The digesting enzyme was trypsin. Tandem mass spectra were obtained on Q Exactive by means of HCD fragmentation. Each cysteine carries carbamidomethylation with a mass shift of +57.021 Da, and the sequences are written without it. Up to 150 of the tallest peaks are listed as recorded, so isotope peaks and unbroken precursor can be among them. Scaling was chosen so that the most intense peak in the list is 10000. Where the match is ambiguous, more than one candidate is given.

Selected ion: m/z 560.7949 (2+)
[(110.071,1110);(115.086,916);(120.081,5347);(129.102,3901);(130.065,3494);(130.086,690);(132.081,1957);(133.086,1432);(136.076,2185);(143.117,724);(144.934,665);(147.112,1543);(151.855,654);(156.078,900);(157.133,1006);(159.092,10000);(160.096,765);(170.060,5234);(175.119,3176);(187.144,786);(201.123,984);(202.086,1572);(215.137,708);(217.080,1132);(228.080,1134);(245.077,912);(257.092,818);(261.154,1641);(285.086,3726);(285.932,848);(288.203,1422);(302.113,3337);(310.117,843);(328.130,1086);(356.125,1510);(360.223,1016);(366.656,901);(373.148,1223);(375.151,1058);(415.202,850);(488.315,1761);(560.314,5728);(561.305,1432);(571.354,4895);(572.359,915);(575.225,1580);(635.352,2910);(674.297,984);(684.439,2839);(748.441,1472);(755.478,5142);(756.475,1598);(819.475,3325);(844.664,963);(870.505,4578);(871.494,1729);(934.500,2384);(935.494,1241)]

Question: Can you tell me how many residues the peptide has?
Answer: 9 residues.

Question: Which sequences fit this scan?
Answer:
1) WN[+0.9840]AIM[+15.9949]TVLR - near certain

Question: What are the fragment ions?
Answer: 175.119 is y1, 288.203 is y2, 488.315 is y4, 635.352 is y5, 748.441 is y6, 819.475 is y7, 934.500 is y8, 302.113 is b2, 373.148 is b3, 571.354 is y5-CH4SO, 684.439 is y6-CH4SO, 755.478 is y7-CH4SO, 870.505 is y8-CH4SO, 285.086 is b2-NH3, 356.125 is b3-NH3, 159.092 is immonium W, 160.096 is immonium W M+1, 572.359 is y5-CH4SO M+1, 756.475 is y7-CH4SO M+1

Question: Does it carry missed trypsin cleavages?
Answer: None present.

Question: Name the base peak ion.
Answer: m/z 159.092, ion immonium W, the immonium ion of tryptophan.

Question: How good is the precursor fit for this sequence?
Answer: m/z calculated: 560.7946. Resulting error: +0.5 ppm.

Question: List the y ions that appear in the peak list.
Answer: y1, y2, y4, y5, y6, y7 and y8.